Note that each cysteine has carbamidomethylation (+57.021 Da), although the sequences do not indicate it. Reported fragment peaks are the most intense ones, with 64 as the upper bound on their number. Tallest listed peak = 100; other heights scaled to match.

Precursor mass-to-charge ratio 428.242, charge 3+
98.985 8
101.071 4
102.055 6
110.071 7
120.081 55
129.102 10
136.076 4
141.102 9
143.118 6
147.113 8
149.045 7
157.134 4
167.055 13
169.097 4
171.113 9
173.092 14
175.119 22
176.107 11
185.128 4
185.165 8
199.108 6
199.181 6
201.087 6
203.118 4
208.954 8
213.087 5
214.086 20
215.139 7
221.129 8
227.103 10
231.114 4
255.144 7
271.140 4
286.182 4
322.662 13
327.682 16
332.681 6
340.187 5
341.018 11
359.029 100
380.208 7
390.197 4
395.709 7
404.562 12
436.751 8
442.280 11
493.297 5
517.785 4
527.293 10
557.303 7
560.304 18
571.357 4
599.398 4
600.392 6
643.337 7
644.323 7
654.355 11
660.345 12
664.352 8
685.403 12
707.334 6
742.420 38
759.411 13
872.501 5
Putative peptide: APEIIVNNEKR (very likely, 90%)
Formula: C55H95N17O18
Theoretical neutral mass: 1281.7041 Da
Matched intensity: 16%
Bond coverage: 7 of 10
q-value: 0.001
Source protein: DNA-directed RNA polymerase subunit beta' (rpoC, Q0RRS9)
Taxon: Frankia alni
Neutral mass: 1281.704 Da
Specificity: one end was not made by the enzyme
Residues the ladder does not order: N7-K10
Fragment assignments:
immonium E: 102.055
a2+: 141.102
b2+: 169.097
y1+: 175.119
y2-NH3+: 286.182
y6++: 380.208
y10+++: 404.562
y7++: 436.751
y8++: 493.297
y5+: 660.345
y6+: 759.411
y7+: 872.501

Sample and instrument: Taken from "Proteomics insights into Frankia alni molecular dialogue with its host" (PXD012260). This one is from Frankia alni ACN14a. Protease used: trypsin. Acquired on Q Exactive.